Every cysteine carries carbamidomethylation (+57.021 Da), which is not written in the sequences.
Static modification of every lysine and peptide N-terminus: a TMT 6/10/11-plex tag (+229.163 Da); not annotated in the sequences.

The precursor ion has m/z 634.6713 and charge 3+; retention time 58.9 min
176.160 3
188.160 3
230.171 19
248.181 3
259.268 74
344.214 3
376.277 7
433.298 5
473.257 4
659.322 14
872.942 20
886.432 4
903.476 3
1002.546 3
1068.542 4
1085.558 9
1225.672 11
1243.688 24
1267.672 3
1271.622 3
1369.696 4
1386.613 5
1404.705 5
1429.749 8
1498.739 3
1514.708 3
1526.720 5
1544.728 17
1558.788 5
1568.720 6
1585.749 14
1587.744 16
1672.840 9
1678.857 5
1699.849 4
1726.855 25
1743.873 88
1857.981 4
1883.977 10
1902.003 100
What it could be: no reliable match

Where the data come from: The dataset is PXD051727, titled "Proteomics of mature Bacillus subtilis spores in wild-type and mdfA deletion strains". The sample was taken from Bacillus subtilis PY79. The sample: strain: PY79; material: mature spores; extract: high pH reversed-phase peptide fraction; fraction: 2. Proteolysis: trypsin. MS instrument: Orbitrap Fusion.